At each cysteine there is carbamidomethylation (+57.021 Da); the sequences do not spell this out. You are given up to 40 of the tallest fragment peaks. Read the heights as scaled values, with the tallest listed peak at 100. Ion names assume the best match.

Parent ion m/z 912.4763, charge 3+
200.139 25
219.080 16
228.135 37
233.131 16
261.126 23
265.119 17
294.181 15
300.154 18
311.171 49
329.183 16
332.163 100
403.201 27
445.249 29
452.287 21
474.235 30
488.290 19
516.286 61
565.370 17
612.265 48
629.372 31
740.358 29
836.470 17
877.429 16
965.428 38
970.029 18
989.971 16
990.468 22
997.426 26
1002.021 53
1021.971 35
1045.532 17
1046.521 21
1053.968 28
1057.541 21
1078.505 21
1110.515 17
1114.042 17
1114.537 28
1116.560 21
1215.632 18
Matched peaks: a2 at 200.139, b2 at 228.135, y2 at 294.181, b3-H2O at 311.171, b3 at 329.183, internal PFS at 332.163, b4-H2O at 474.235, y18++ at 1002.021, y9 at 1045.532, y19-NH3++ at 1057.541, y10 at 1116.560, y11 at 1215.632
Plausible peptides:
1. NLTYLQPFSPM[+15.9949]LVVAHTN[+0.9840]DVALFK, 0.75
2. something else, 0.25
Measured neutral mass: 2734.407 Da

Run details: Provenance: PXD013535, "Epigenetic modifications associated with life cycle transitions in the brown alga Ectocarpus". Species sampled: Ectocarpus siliculosus. Sample details: strain: Ec32; material: histones from isolated nuclei; extract: acid-extracted histones, SDS-PAGE gel band, protease digest. The digest was prepared with trypsin. Acquisition: HCD on Q Exactive HF-X.